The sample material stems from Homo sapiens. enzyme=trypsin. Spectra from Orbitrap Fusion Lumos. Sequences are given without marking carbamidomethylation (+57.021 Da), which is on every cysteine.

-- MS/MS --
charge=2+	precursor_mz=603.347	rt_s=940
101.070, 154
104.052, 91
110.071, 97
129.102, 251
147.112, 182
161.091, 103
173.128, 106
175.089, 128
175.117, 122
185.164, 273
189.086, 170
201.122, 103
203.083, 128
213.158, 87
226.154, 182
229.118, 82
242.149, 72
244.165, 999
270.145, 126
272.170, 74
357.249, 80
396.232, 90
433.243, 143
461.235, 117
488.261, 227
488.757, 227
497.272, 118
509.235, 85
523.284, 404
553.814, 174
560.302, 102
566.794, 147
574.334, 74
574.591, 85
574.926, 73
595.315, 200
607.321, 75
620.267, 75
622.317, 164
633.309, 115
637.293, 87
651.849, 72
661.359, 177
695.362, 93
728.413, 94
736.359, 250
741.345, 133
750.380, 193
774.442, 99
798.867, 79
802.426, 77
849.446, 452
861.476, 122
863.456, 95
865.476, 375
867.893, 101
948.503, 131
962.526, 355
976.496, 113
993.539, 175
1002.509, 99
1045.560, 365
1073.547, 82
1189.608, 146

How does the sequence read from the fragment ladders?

Taking the precursor at m/z 603.347 with its charge of 2+, we get a neutral mass of 1204.679 Da.

y series, read from the C-terminus, starting from water plus a proton (19.018):
y1 147.112: +128.094 = K
y2 244.165: +97.053 = P
y3 357.249: +113.084 = L/I
y 728.413: +371.164 = a stretch of undetermined residues
y 865.476: +137.063 = H
y 993.539: +128.063 = Q
Step from the last y ion to MH+: 212.15 = a gap that fits L/I + V (order open)

Series: b; read from: N-terminus; start: a proton (1.007):
b2 213.158: +212.151 = a gap that fits L/I + V (order open)
b 607.321: +394.163 = a stretch of undetermined residues
b 736.359: +129.038 = E
b 849.446: +113.087 = L/I
b 962.526: +113.080 = L/I
Interval from the last b ion to the full peptide (MH+ less H2O): 225.15 = a gap that fits K + P (order open)

Joining the ladders at b 607.321 and y 728.413: 129.04 = E

Together the steps give {212.151}QHEELLPK, with each open stretch written as its mass. I and L are not distinguished.

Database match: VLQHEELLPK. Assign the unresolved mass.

- VL: calculated 212.152, observed 212.151
Peptide mass: 1204.682 Da (calculated).

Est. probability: 99%
Matched peaks: imm Q 101.070; imm H 110.071; y1-H2O 129.102; y1 147.112; a2 185.164; b2 213.158; y2-H2O 226.154; int LQ 242.149; y2 244.165; y3 357.249; y7²⁺ 433.243; y8-H2O²⁺ 488.261; y8-NH3²⁺ 488.757; y8²⁺ 497.272; int HEEL 509.235; y9²⁺ 553.814; b5 607.321; y6 728.413; b6 736.359; b7 849.446; y7 865.476; b8 962.526; y8-NH3 976.496; y8 993.539